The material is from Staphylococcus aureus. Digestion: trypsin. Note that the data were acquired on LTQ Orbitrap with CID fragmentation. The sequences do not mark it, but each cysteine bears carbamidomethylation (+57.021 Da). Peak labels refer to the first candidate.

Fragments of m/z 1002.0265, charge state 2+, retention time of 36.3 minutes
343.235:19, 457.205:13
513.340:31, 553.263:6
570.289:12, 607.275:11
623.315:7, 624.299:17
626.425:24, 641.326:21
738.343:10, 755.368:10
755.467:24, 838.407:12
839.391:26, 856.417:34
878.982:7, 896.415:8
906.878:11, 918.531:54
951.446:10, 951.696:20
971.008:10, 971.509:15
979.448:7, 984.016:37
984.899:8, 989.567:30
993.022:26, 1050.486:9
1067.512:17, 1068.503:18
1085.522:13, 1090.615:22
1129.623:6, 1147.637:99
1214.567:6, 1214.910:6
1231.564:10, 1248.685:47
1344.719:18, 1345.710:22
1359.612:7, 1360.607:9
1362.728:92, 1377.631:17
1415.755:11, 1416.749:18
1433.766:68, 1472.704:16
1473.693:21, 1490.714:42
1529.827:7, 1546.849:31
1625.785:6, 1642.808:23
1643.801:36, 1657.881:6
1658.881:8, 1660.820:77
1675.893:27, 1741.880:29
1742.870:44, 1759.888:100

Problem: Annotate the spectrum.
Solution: [(343.235, "y3 +VPK"), (513.340, "y5 +GI"), (626.425, "y6 +I"), (755.467, "y7 +E"), (918.531, "y8 +Y"), (989.567, "y9 +A"), (1090.615, "y10 +T"), (1147.637, "y11 +G"), (1248.685, "y12 +T"), (1362.728, "y13 +N"), (1433.766, "y14 +A"), (1546.849, "y15 +L"), (1675.893, "y16 +E"), (457.205, "b4"), (570.289, "b5 +L"), (641.326, "b6 +A"), (755.368, "b7 +N"), (856.417, "b8 +T"), (1085.522, "b11 +GTA"), (1377.631, "b13 +YE"), (1490.714, "b14 +I"), (1660.820, "b16 +GI"), (1759.888, "b17 +V"), (1129.623, "y11-H2O"), (1344.719, "y13-H2O"), (1345.710, "y13-NH3"), (1415.755, "y14-H2O"), (1416.749, "y14-NH3"), (1529.827, "y15-NH3"), (1657.881, "y16-H2O"), (1658.881, "y16-NH3"), (878.982, "y17-H2O++"), (553.263, "b5-NH3"), (623.315, "b6-H2O"), (624.299, "b6-NH3"), (738.343, "b7-NH3"), (838.407, "b8-H2O"), (839.391, "b8-NH3"), (896.415, "b9-NH3"), (1067.512, "b11-H2O"), (1068.503, "b11-NH3"), (1231.564, "b12-NH3"), (1359.612, "b13-H2O"), (1360.607, "b13-NH3"), (1472.704, "b14-H2O"), (1473.693, "b14-NH3"), (1642.808, "b16-H2O"), (1643.801, "b16-NH3"), (1741.880, "b17-H2O"), (1742.870, "b17-NH3"), (993.022, "parent-H2O++")]

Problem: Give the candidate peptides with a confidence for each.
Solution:
  NNVELANTGTAYEIGIVPK (confident)